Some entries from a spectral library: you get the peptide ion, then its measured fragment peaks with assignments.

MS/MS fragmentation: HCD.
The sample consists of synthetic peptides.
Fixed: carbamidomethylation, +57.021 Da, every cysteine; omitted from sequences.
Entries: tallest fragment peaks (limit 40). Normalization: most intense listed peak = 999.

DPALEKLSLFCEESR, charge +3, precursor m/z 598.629
[120.08,416] (immonium F)
[129.10,160]
[133.04,67] (immonium C(cam))
[185.09,417] (a2)
[213.09,366] (b2)
[240.13,101]
[262.15,163] (y2)
[266.11,75] (b3-H2O)
[284.12,639] (b3)
[340.64,188] (y5 2+)
[371.23,91] (int LEK)
[391.19,207] (y3)
[397.21,150] (b4)
[414.17,277] (y6 2+)
[470.28,68]
[520.24,500] (y4)
[526.25,124] (b5)
[546.29,68]
[560.29,393] (y14 3+)
[592.96,74]
[634.82,231] (y10 2+)
[659.37,72]
[680.27,999] (y5)
[682.26,63]
[690.33,163] (y11-H2O 2+)
[699.34,461] (y11 2+)
[700.33,126]
[740.44,112]
[755.88,559] (y12 2+)
[767.44,79] (b7)
[784.92,68]
[791.40,636] (y13 2+)
[827.33,606] (y6)
[836.46,93] (b8-H2O)
[854.46,156] (b8)
[940.42,118] (y7)
[949.54,117] (b9-H2O)
[967.54,136] (b9)
[1027.45,262] (y8)
[1140.53,148] (y9)
Reliability: almost certain

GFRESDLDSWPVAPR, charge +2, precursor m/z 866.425
[115.09,62]
[120.08,60] (immonium F)
[159.09,105] (immonium W)
[175.12,125] (y1)
[177.10,138] (a2)
[205.10,90] (b2)
[255.14,305] (y2-NH3)
[268.16,80] (int PVA)
[272.17,221] (y2)
[326.18,141] (y3-NH3)
[343.21,132] (y3)
[344.17,78] (b3-NH3)
[361.20,148] (b3)
[490.24,51] (b4)
[522.30,68] (y5-NH3)
[539.33,345] (y5)
[595.28,55]
[692.30,680] (b6)
[725.41,116] (y6)
[755.87,87] (y13-NH3 2+)
[812.44,999] (y7)
[848.42,83]
[848.91,232]
[851.42,58]
[857.42,180] (precursor-H2O 2+)
[857.92,218] (precursor-NH3 2+)
[920.41,784] (b8)
[927.47,110] (y8)
[1007.44,111] (b9)
[1040.55,475] (y9)
[1155.58,72] (y10)
[1165.53,95] (a10)
[1193.52,172] (b10)
[1242.61,142] (y11)
[1361.66,79]
[1371.66,132] (y12)
[1389.67,57]
[1390.63,57]
[1432.70,70]
[1460.68,111] (b13)
Reliability: almost certain

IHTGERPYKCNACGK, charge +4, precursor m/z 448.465
[110.07,105] (immonium H)
[129.10,90] (y1-H2O)
[133.04,26] (immonium C(cam))
[166.06,160]
[204.13,36] (y2)
[223.16,66] (a2)
[234.12,111]
[239.11,33] (int HT)
[251.15,252] (b2)
[347.68,21] (b6 2+)
[355.14,42] (y6 2+)
[364.16,80] (y3)
[415.69,245]
[415.94,238]
[420.19,862] (y14 4+)
[420.44,705] (y14 4+ isotope)
[435.20,92] (y4)
[439.71,51]
[439.96,32]
[443.96,532] (precursor-H2O 4+)
[444.21,474] (precursor-NH3 4+)
[480.56,82] (y12 3+)
[508.23,73]
[508.57,105]
[514.24,999] (y13 3+)
[517.23,35]
[517.56,49]
[548.25,30]
[548.58,37]
[548.92,42] (b14 3+)
[549.25,151] (y5)
[553.92,418]
[559.92,546] (y14 3+)
[704.34,28]
[706.81,44]
[709.28,54] (y6)
[720.33,101] (y12 2+)
[770.85,75] (y13 2+)
[775.84,39]
[832.42,33]
Reliability: almost certain

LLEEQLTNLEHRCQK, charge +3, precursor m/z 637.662
[129.10,40] (y1-H2O)
[199.18,365] (a2)
[215.14,40] (int LT)
[226.12,28]
[227.18,186] (b2)
[244.13,49]
[329.22,46]
[339.20,34]
[343.23,36]
[356.22,33] (b3)
[443.26,44]
[556.27,43]
[593.29,100] (y9 2+)
[599.97,34] (y14 3+)
[613.33,55]
[628.33,53]
[644.34,54]
[649.83,124] (y10 2+)
[684.37,28]
[685.37,28]
[705.35,62] (y11-NH3 2+)
[713.86,142] (y11 2+)
[728.36,35] (y5)
[731.37,192]
[755.40,34]
[756.40,43]
[769.38,49] (y12-H2O 2+)
[769.87,69] (y12-NH3 2+)
[778.38,296] (y12 2+)
[825.39,36]
[833.90,133] (y13-H2O 2+)
[834.40,163] (y13-NH3 2+)
[842.91,999] (y13 2+)
[899.45,227] (y14 2+)
[902.47,43]
[903.48,94]
[904.47,34]
[917.45,179]
[961.45,37]
[1059.57,33]
Reliability: almost certain